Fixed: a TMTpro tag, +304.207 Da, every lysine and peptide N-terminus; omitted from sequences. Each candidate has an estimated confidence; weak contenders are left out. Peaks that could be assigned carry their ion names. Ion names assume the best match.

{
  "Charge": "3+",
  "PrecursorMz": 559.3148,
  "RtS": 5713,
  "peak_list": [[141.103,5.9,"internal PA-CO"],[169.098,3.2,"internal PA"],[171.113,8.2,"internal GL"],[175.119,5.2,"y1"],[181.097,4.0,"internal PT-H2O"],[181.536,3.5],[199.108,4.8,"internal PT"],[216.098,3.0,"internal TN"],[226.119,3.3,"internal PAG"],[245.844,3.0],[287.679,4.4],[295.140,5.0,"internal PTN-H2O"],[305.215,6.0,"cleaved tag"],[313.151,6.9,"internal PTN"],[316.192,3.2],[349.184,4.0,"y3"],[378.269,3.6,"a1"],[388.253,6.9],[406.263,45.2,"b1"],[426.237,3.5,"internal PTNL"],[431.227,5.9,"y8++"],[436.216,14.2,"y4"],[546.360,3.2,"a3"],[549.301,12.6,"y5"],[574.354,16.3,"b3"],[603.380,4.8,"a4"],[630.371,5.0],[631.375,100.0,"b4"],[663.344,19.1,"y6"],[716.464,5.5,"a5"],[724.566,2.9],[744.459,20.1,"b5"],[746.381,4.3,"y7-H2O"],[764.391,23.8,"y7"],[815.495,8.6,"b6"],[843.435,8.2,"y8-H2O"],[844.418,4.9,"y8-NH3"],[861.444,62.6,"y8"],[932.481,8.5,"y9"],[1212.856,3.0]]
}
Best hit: TPAGLAPTNLSSSR
Confidence: 0.99
Modifications: only the fixed ones; Formula: C65[13C]7H123N19[15N]2O24; Theoretical neutral mass: 1674.9225 Da; Mass error: +0.0 ppm; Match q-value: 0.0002; Protein match: Serine/arginine repetitive matrix protein 2 (Srrm2, Q8BTI8); Position in protein: 2310-2323; Protein's organism: Mus musculus; Neutral mass: 1674.923 Da

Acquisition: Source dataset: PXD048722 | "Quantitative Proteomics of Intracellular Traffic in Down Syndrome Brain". Source organism: Mus musculus. The study asks whether chronic fluoxetine treatment in young adulthood changes the synaptic proteome of the cerebral cortex in the Ts65Dn Down syndrome mouse model compared with euploid littermates. Male trisomic and euploid mice received fluoxetine or water from 28 to 88 days of age (4 per group), and synaptic fractions were compared by multiplexed quantitative proteomics. Cortex synaptic (Triton-insoluble) fraction; urea/thiourea extraction, barocycler trypsin digestion, TMTpro 16plex labelling, high-pH reversed-phase fractionation with concatenation; nanoLC C18 on Orbitrap Eclipse with FAIMS (CV -45/-60/-75), HCD MS2. Recorded for this sample: strain: Ts65Dn x B6C3F1 offspring; material: cerebral cortex synaptic fraction; extract: Triton-insoluble synaptic fraction. Digestion of the proteins employed trypsin.